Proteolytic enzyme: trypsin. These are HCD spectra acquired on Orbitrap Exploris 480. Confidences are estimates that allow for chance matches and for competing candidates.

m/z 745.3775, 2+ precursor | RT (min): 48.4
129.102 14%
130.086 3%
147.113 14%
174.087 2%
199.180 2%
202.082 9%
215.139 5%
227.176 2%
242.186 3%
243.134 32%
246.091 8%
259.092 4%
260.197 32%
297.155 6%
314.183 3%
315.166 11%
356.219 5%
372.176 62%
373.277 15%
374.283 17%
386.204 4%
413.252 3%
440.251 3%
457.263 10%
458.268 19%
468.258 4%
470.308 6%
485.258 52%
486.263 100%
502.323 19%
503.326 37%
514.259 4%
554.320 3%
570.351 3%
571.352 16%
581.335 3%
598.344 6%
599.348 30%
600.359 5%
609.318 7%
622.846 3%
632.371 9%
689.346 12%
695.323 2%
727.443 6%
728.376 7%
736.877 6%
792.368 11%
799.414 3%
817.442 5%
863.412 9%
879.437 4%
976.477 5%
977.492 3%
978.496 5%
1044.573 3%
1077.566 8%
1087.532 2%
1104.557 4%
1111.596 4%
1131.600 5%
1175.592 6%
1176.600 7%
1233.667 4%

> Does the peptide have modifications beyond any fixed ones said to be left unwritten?
Yes. Modification(s): oxidation on M12.

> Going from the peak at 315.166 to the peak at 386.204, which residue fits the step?
The residue mass of alanine (A) is 71.037, which matches the gap of 71.038.

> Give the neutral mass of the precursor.
That works out to 1488.740 Da: (m/z − 1.00728) × 2.

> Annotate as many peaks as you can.
147.113  y(1)
695.323  y(5)
792.368  y(6)
863.412  y(7)
976.477  y(8)
1104.557  y(9)
1175.592  y(10)
202.082  b(2)
315.166  b(3)
386.204  b(4)
514.259  b(5)
129.102  y(1)-H2O
130.086  y(1)-NH3
728.376  y(6)-CH4SO
799.414  y(7)-CH4SO
1087.532  y(9)-NH3
1111.596  y(10)-CH4SO
297.155  b(3)-H2O
1077.566  b(10)-H2O
174.087  a(2)
486.263  a(5)
736.877  parent-NH3 2+
1176.600  y(10) isotope

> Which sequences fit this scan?
NSIAQIAPHYTM(ox)K, 99%
Probable second peptide in the scan: MNLSNLKPAEGSTK (2+), giving b(2) 246.091, y(7) 689.346, y(8) 817.442, y(10) 1044.573, y(11) 1131.600